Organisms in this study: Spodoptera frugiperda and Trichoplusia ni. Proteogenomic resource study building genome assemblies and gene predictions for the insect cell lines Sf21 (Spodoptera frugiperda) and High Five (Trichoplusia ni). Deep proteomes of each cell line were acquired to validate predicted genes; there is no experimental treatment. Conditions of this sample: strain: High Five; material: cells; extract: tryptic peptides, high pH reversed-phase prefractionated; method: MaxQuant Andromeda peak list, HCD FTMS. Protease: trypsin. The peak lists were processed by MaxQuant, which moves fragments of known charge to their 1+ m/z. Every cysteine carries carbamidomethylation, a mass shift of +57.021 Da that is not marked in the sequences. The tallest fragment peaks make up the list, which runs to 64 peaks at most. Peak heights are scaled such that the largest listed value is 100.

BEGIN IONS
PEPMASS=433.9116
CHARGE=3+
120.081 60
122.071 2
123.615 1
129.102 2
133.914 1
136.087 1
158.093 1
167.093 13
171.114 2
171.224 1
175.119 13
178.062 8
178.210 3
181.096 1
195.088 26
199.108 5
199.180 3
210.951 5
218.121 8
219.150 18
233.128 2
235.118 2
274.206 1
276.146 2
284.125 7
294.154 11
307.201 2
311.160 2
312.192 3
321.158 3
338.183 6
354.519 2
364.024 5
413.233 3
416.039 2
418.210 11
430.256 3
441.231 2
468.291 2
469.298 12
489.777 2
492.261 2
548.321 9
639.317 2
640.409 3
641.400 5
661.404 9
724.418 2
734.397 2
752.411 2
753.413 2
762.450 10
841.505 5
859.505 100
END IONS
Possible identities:
1. FVGHPTLLPYR (99%)
Modified residues: none
Molecular formula: C63H94N16O14
Explained intensity: 79%
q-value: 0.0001
Neutral mass: 1298.713 Da
Residues whose order the peaks leave open: F1-H4
Assigned peaks: imm F 120.081, y1-NH3+ 158.093, int GH-CO 167.093, int PT-CO 171.114, y1+ 175.119, int PT-H2O 181.096, int GH 195.088, int PT 199.108, y3++ 218.121, a2+ 219.150, int HP 235.118, int VGH 294.154, b6-H2O++ 311.160, int PTL 312.192, y2-NH3+ 321.158, y2+ 338.183, y3-NH3+ 418.210, y7++ 430.256, y8-H2O++ 489.777, y4+ 548.321, y5+ 661.404, a7+ 724.418, b7-H2O+ 734.397, b7+ 752.411, y6+ 762.450, y7+ 859.505